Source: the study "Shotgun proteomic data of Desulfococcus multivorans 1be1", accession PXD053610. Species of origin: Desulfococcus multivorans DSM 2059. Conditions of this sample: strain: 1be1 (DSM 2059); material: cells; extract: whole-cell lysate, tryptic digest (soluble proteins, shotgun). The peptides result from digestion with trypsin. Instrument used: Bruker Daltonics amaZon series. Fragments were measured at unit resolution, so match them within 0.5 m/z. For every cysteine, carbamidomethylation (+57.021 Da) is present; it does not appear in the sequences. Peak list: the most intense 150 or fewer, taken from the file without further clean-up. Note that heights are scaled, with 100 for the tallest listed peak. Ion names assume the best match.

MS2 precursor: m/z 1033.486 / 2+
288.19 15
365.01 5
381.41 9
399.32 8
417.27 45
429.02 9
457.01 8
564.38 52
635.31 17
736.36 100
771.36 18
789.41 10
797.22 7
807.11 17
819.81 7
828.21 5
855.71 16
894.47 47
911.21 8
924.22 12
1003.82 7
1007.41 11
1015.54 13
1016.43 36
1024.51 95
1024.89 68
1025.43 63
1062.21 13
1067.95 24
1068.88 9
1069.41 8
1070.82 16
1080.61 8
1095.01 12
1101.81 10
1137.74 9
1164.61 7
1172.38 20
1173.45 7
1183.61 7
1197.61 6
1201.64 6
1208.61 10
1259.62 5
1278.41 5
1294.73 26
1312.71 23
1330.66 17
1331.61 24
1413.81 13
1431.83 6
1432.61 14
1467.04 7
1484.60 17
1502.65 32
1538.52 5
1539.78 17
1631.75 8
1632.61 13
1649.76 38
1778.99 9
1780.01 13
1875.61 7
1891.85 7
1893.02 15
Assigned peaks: 288.19 y2, 399.32 y3-H2O, 417.27 y3, 564.38 y4, 635.31 y5, 736.36 y6, 771.36 b7, 789.41 y7-H2O, 819.81 y15^2, 828.21 b8, 894.47 y8, 1024.51 prec-H2O^2, 1137.74 y10, 1172.38 b11, 1173.45 b11+i, 1259.62 b12, 1330.66 b13, 1484.60 b15-H2O, 1502.65 b15, 1631.75 b16-H2O, 1632.61 b16-NH3, 1649.76 b16, 1891.85 b18
Best hit: DIEAVDQGTNESATAFELR - 99%
PTMs: none | Chemical formula: C86H136N24O35 | Calculated mass: 2064.9600 Da | Share of listed intensity explained: 49% | Neutral mass: 2064.957 Da